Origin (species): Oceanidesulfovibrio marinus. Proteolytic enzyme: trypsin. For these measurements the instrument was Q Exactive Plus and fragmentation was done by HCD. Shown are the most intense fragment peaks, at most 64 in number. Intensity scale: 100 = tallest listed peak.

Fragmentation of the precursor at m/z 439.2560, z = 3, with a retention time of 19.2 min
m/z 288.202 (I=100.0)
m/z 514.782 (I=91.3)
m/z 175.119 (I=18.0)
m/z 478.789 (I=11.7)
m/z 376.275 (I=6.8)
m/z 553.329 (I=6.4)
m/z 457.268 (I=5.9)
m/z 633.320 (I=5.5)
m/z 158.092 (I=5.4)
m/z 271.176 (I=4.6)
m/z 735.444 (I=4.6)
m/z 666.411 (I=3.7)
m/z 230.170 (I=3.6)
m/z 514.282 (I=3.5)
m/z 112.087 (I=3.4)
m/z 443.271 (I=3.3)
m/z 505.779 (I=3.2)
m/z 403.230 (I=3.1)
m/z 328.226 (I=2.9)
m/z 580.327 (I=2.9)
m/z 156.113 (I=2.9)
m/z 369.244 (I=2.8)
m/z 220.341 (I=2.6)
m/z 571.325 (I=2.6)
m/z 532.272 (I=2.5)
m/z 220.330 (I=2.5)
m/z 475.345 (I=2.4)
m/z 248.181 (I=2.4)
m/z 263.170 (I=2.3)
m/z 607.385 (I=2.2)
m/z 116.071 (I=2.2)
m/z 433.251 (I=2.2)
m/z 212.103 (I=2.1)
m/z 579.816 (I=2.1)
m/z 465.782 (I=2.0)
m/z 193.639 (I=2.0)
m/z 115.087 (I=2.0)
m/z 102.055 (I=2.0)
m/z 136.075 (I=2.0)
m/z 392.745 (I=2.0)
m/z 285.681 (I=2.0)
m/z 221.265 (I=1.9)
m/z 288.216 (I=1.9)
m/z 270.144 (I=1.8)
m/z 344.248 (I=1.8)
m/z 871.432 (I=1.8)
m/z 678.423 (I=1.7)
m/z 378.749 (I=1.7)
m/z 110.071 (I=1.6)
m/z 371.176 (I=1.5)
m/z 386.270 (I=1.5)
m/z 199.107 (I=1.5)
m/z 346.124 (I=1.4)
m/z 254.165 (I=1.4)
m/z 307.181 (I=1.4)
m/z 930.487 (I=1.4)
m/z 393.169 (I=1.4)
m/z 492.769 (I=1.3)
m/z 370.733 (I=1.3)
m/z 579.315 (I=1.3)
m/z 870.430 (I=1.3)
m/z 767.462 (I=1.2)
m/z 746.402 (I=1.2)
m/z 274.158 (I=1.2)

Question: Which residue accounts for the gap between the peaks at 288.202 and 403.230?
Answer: The step is 115.028; aspartate (D) has residue mass 115.027 and matches it.

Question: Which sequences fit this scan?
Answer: [TMT6plex]-RPSLTEDLR (0.99)

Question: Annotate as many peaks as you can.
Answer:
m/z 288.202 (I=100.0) y2
m/z 514.782 (I=91.3) b7++
m/z 175.119 (I=18.0) y1
m/z 478.789 (I=11.7) ?
m/z 376.275 (I=6.8) ?
m/z 553.329 (I=6.4) b3-NH3
m/z 457.268 (I=5.9) b6++
m/z 633.320 (I=5.5) y5
m/z 158.092 (I=5.4) y1-NH3
m/z 271.176 (I=4.6) y2-NH3
m/z 735.444 (I=4.6) ?
m/z 666.411 (I=3.7) b4-NH3
m/z 230.170 (I=3.6) tag ion
m/z 514.282 (I=3.5) ?
m/z 112.087 (I=3.4) imm R-NH3
m/z 443.271 (I=3.3) ?
m/z 505.779 (I=3.2) b7-H2O++
m/z 403.230 (I=3.1) y3
m/z 328.226 (I=2.9) ?
m/z 580.327 (I=2.9) ?
m/z 156.113 (I=2.9) ?
m/z 369.244 (I=2.8) ?
m/z 220.341 (I=2.6) ?
m/z 571.325 (I=2.6) b8++
m/z 532.272 (I=2.5) y4
m/z 220.330 (I=2.5) ?
m/z 475.345 (I=2.4) ?
m/z 248.181 (I=2.4) ?
m/z 263.170 (I=2.3) ?
m/z 607.385 (I=2.2) ?
m/z 116.071 (I=2.2) ?
m/z 433.251 (I=2.2) precursor-H2O+++
m/z 212.103 (I=2.1) ?
m/z 579.816 (I=2.1) ?
m/z 465.782 (I=2.0) ?
m/z 193.639 (I=2.0) b1++
m/z 115.087 (I=2.0) ?
m/z 102.055 (I=2.0) imm E
m/z 136.075 (I=2.0) ?
m/z 392.745 (I=2.0) b5++
m/z 285.681 (I=2.0) b3++
m/z 221.265 (I=1.9) ?
m/z 288.216 (I=1.9) ?
m/z 270.144 (I=1.8) ?
m/z 344.248 (I=1.8) ?
m/z 871.432 (I=1.8) ?
m/z 678.423 (I=1.7) ?
m/z 378.749 (I=1.7) ?
m/z 110.071 (I=1.6) ?
m/z 371.176 (I=1.5) ?
m/z 386.270 (I=1.5) b1
m/z 199.107 (I=1.5) ?
m/z 346.124 (I=1.4) internal-TED
m/z 254.165 (I=1.4) ?
m/z 307.181 (I=1.4) ?
m/z 930.487 (I=1.4) y8
m/z 393.169 (I=1.4) ?
m/z 492.769 (I=1.3) ?
m/z 370.733 (I=1.3) ?
m/z 579.315 (I=1.3) ?
m/z 870.430 (I=1.3) ?
m/z 767.462 (I=1.2) b5-NH3
m/z 746.402 (I=1.2) y6
m/z 274.158 (I=1.2) ?

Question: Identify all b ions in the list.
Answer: b1, b3, b5, b6, b7 and b8.